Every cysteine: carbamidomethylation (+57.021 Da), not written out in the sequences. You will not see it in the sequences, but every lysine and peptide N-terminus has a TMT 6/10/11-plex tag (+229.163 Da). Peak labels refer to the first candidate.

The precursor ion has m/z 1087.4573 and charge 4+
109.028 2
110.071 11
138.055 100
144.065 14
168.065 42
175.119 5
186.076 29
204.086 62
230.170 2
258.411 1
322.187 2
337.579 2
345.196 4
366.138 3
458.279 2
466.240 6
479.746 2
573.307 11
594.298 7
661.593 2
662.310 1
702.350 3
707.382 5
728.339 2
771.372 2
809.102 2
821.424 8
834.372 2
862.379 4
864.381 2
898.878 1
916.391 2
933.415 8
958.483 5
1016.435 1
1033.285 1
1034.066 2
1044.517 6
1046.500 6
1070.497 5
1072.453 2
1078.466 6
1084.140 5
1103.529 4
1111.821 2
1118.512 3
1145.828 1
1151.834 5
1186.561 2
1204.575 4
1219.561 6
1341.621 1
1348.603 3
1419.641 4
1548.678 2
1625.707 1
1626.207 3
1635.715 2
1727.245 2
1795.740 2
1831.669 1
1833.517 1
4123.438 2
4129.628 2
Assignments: 175.12: y1 +R, 322.19: y2 +F, 466.24: y4 +GS, 594.30: y5 +Q, 707.38: y6 +I, 821.42: y7 +N, 958.48: y8 +H, 479.75: y8++, 1118.51: y9 +C, 1219.56: y10 +T, 1348.60: y11 +E, 1419.64: y12 +A, 1548.68: y13 +E, 1635.72: y14 +S, 1795.74: y15 +C, 345.20: b1 +D, 458.28: b2 +L, 573.31: b3 +D, 702.35: b4 +E, 862.38: b5 +C, 933.42: b6 +A, 1046.50: b7 +L, 1103.53: b8 +G, 1204.58: b9 +T, 1341.62: b10 +H, 728.34: b11++ +N, 916.39: b14++ +CSE, 1016.44: b16++ +AE, 1186.56: b9-H2O, 662.31: b10-H2O++, 138.06: HexNAc fragment, 144.07: HexNAc fragment, 168.07: HexNAc-2H2O, 186.08: HexNAc-H2O, 204.09: HexNAc, 366.14: HexHexNAc, 1084.14: Y0+++, 1151.83: Y1+++, 1625.71: Y0++, 1727.25: Y1++, 110.07: immonium H, 230.17: intact tag, 1626.21: Y0++ isotope
Possible identities:
* DLDECALGTHN[Glycan:HexNAc3Hex3]CSEAETCHNIQGSFR selected as M+1 | 90%
Chemical formula: C170[13C]4H274N43[15N]O79S3 | Monoisotopic mass: 4344.8042 Da | Cleavages seen: 24 of 25 | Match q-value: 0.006 | Source protein: Fibulin-2 (Fbln2, P37889) | Residues: 1062-1087 | Precursor neutral mass: 4345.800 Da (M+1 peak)

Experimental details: Species: Mus musculus. Conditions of this sample: material: primary lung fibroblasts; tmt channels: control, hypoosmotic, hyperosmotic, low temperature, high temperature (duplicates) mixed in one run. The protein sample was treated with trypsin for digestion. MS2 spectra: HCD, acquired on Q Exactive.